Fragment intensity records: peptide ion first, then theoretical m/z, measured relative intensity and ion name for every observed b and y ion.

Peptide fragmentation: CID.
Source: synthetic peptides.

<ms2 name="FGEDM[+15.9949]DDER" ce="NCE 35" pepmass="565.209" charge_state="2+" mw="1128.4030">
<mz>175.119 205.097 304.162 334.140 341.129 398.643 419.188 449.167 463.164 491.675 534.215 596.202 681.251 711.229 796.278 826.256 925.320 955.299 982.342</mz>
<int>80 140 1000 130 50 40 140 320 110 150 370 60 420 110 510 920 260 40 350</int>
<label>"y_1" "b_2" "y_2" "b_3" "y_5^2" "y_6^2" "y_3" "b_4" "y_7^2" "y_8^2" "y_4" "b_5" "y_5" "b_6" "y_6" "b_7" "y_7" "b_8" "y_8"</label>
</ms2>

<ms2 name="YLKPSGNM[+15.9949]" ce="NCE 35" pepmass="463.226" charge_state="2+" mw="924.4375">
<mz>166.053 277.155 280.096 337.118 381.694 405.250 424.150 521.202 589.334 646.356 649.297 760.399 762.381</mz>
<int>50 340 20 20 20 130 10 570 20 20 1000 90 50</int>
<label>"y_1" "b_2" "y_2" "y_3" "y_7^2" "b_3" "y_4" "y_5" "b_5" "b_6" "y_6" "b_7" "y_7"</label>
</ms2>

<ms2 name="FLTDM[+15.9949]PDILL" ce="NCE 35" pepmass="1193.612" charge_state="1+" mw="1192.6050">
<mz>473.297 477.234 570.350 624.270 717.385 832.412 836.349 933.460 949.434 1046.544 1062.518</mz>
<int>60 40 260 180 90 40 130 70 830 20 1000</int>
<label>"y_4" "b_4" "y_5" "b_5" "y_6" "y_7" "b_7" "y_8" "b_8" "y_9" "b_9"</label>
</ms2>

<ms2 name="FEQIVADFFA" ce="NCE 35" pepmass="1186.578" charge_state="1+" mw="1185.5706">
<mz>405.177 518.261 617.329 669.324 688.366 782.408 803.393 910.467 950.462 1097.530</mz>
<int>10 20 70 30 50 10 100 20 630 1000</int>
<label>"b_3" "b_4" "b_5" "y_6" "b_6" "y_7" "b_7" "y_8" "b_8" "b_9"</label>
</ms2>

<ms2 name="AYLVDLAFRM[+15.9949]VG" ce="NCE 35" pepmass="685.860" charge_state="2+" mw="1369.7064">
<mz>235.108 322.143 348.192 447.260 478.244 512.268 525.293 562.287 568.810 598.810 625.313 648.344 650.342 675.371 696.350 746.408 809.434 893.477 924.461 1023.529 1049.578 1136.613 1196.613</mz>
<int>20 30 50 40 110 40 60 30 40 1000 180 480 20 30 90 120 50 80 110 60 110 20 110</int>
<label>"b_2" "y_3" "b_3" "b_4" "y_4" "y_9^2" "b_9^2" "b_5" "y_10^2" "b_10^2" "y_5" "b_11^2" "y_11^2" "b_6" "y_6" "b_7" "y_7" "b_8" "y_8" "y_9" "b_9" "y_10" "b_10"</label>
</ms2>

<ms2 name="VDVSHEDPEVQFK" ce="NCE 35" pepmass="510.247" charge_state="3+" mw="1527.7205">
<mz>215.103 294.181 314.171 374.205 391.669 422.240 431.719 440.196 496.240 521.308 554.251 564.770 608.286 618.281 650.351 657.820 667.305 691.815 715.333 747.404 782.332 862.430 991.473 1008.427</mz>
<int>177 24 24 435 247 47 24 47 71 129 24 94 282 47 71 1000 12 35 647 235 212 24 12 24</int>
<label>"b_2" "y_2" "b_3" "y_6^2" "b_7^2" "y_3" "y_7^2" "b_8^2" "y_8^2" "y_4" "b_10^2" "y_9^2" "y_10^2" "b_11^2" "y_5" "y_11^2" "b_6" "b_12^2" "y_12^2" "y_6" "b_7" "y_7" "y_8" "b_9"</label>
</ms2>

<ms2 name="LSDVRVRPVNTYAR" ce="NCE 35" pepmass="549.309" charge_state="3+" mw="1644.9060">
<mz>175.119 413.748 488.770 510.267 511.809 538.304 619.354 624.310 700.886 723.378 736.404 820.431</mz>
<int>143 286 143 143 286 714 429 429 429 286 1000 571</int>
<label>"y_1" "b_7^2" "y_8^2" "y_4" "b_9^2" "y_9^2" "b_11^2" "y_5" "b_12^2" "y_6" "b_13^2" "y_7"</label>
</ms2>

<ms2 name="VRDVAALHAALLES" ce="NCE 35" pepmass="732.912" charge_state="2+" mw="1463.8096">
<mz>256.177 348.177 371.204 427.243 431.748 461.261 467.267 470.272 498.280 502.785 532.298 541.309 559.327 603.335 612.346 615.870 680.391 725.430 740.394 853.478 862.489 924.515 933.526 995.552 1004.564 1094.620 1117.648 1209.647 1230.732</mz>
<int>20 20 30 60 130 20 210 30 40 1000 20 210 800 40 80 540 880 110 30 40 190 20 150 10 120 20 80 10 20</int>
<label>"b_2" "y_3" "b_3" "y_8^2" "b_8^2" "y_4" "b_9^2" "b_4" "y_10^2" "b_10^2" "y_5" "b_5" "b_11^2" "y_6" "b_6" "b_12^2" "b_13^2" "b_7" "y_7" "y_8" "b_8" "y_9" "b_9" "y_10" "b_10" "y_11" "b_11" "y_12" "b_12"</label>
</ms2>

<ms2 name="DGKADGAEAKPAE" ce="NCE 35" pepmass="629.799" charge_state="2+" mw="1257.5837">
<mz>219.098 301.151 316.150 372.188 372.662 408.180 444.245 487.215 515.282 520.754 544.236 556.273 572.286 615.273 644.325 715.362 744.316 772.384 815.353 887.411 943.448 958.448</mz>
<int>40 50 500 200 40 20 190 380 290 90 280 240 1000 190 110 70 220 450 180 380 820 430</int>
<label>"y_2" "b_3" "y_3" "b_4" "b_8^2" "b_9^2" "y_4" "b_5" "y_5" "b_11^2" "b_6" "b_12^2" "y_12^2" "b_7" "y_6" "y_7" "b_8" "y_8" "b_9" "y_9" "b_10" "y_10"</label>
</ms2>

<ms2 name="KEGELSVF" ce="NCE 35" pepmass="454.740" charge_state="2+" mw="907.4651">
<mz>166.086 265.155 352.187 372.200 444.209 465.271 557.293 644.325 651.335 743.393</mz>
<int>440 80 50 70 60 30 100 110 10 1000</int>
<label>"y_1" "y_2" "y_3" "b_7^2" "b_4" "y_4" "b_5" "b_6" "y_6" "b_7"</label>
</ms2>

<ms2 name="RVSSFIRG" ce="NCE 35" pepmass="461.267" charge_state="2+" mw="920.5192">
<mz>215.624 232.140 256.177 289.158 333.682 343.209 345.224 345.700 383.216 423.751 430.241 492.293 577.309 579.325 666.357 690.393 765.425 846.494</mz>
<int>30 40 40 20 20 70 50 20 200 1000 190 60 840 100 570 630 450 10</int>
<label>"b_4^2" "y_2" "b_2" "b_5^2" "y_6^2" "b_3" "y_3" "b_6^2" "y_7^2" "b_7^2" "b_4" "y_4" "b_5" "y_5" "y_6" "b_6" "y_7" "b_7"</label>
</ms2>

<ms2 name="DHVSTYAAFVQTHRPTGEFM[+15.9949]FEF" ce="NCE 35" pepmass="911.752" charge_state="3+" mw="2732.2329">
<mz>352.162 439.194 442.197 703.305 707.316 729.344 736.301 757.840 774.342 807.395 821.870 845.379 871.404 934.956 944.938 980.457 992.447 999.477 1015.975 1073.011 1091.516 1097.507 1120.466 1146.529 1148.031 1191.547 1219.574 1241.081 1276.567 1284.584 1413.626 1514.673</mz>
<int>130 20 10 20 10 20 20 20 30 140 20 100 20 30 40 50 30 70 90 60 30 140 90 120 120 1000 40 730 50 80 20 20</int>
<label>"b_3" "b_4" "y_3" "b_6" "y_11^2" "b_13^2" "y_5" "y_12^2" "b_7" "b_14^2" "y_13^2" "b_8" "y_14^2" "b_17^2" "y_15^2" "y_16^2" "b_9" "b_18^2" "y_17^2" "b_19^2" "b_10" "y_18^2" "y_9" "b_20^2" "y_19^2" "y_20^2" "b_11" "y_21^2" "y_10" "b_22^2" "y_11" "y_12"</label>
</ms2>